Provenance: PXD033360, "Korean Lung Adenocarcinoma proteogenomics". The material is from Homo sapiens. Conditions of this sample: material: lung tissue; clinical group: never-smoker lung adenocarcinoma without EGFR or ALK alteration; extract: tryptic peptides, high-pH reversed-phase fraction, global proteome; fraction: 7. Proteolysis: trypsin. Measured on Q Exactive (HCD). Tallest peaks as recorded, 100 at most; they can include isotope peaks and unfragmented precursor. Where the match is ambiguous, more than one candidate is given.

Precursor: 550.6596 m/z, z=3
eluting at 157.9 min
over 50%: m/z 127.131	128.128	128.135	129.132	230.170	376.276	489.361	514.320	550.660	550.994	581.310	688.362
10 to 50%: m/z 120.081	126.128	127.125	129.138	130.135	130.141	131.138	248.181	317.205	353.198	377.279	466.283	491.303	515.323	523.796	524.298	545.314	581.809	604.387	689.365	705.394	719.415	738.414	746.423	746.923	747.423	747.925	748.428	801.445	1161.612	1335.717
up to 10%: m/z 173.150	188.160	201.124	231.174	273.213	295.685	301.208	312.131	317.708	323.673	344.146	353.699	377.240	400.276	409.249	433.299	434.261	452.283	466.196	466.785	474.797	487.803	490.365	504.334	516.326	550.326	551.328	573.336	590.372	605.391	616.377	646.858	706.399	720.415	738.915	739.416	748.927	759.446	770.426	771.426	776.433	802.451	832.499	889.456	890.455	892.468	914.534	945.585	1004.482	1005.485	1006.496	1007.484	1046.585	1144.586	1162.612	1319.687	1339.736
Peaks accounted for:
y1 +K[+229.1629] 376.276
y2 +L 489.361
y3 +D 604.387
y4 +D 719.415
y5 +L 832.499
y6 +L 945.585
b1 +[+229.1629]-F 377.240
b2 +G 434.261
b3 2+ +R 295.685
b4 +D 705.394
b4 2+ 353.198
b6 2+ +LL 466.283
b7 +D 1046.585
b7 2+ 523.796
b8 +D 1161.612
b8 2+ 581.310
b3-NH3 573.336
b4-NH3 688.362
b5-NH3 801.445
b6-NH3 914.534
b8-NH3 1144.586
p 3+ 550.660
internal LDD 344.146
Imm-F 120.081
whole tag 230.170
tag reporter 126.128
tag reporter 127.125
tag reporter 127.131
tag reporter 128.128
tag reporter 128.135
tag reporter 129.132
tag reporter 129.138
tag reporter 130.135
tag reporter 130.141
tag reporter 131.138
whole tag M+1 231.174
b4 2+ M+1 353.699
y1 M+1 377.279
b6 2+ M+1 466.785
y2 M+1 490.365
b7 2+ M+1 524.298
p 3+ M+1 550.994
p 3+ M+2 551.328
b8 2+ M+1 581.809
y3 M+1 605.391
b4-NH3 M+1 689.365
b4 M+1 706.399
y4 M+1 720.415
b5-NH3 M+1 802.451
b8 M+1 1162.612
Best match: [+229.1629]-FGRDLLDDLK[+229.1629] 99%
Mods: a TMT 6/10/11-plex tag on the N-terminus and a TMT 6/10/11-plex tag on K10; Precursor mass error: +0.9 ppm; Share of listed intensity explained: 75%; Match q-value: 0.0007; From protein: Annexin A5 (ANXA5, P08758); Peptide ends: one end was not made by the enzyme; Order not fixed by the main ion series: none